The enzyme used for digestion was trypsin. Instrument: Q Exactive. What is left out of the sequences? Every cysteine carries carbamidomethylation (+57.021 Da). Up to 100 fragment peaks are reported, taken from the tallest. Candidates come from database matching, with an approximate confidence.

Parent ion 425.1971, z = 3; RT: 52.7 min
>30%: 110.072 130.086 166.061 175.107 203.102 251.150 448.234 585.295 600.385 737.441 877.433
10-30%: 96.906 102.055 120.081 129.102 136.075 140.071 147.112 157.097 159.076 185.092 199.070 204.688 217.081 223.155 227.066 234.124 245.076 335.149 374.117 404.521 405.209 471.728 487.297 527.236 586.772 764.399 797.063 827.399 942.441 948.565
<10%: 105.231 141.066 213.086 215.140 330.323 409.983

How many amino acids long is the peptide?
A total of 10 residues.

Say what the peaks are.
102.06 immonium E, 110.07 immonium H, 175.11 a2, 185.09 b2-H2O, 203.10 b2, 335.15 y2, 374.12 internal EDE, 405.21 y6-H2O²⁺, 448.23 y3, 471.73 y7²⁺, 527.24 y8-H2O²⁺, 585.30 y4, 586.77 y9²⁺, 942.44 y7

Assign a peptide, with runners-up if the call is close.
  TTEDEIHICR | 90%

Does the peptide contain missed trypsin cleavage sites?
None present.

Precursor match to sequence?
Referenced to the computed m/z of 425.1996, the error is -5.8 ppm.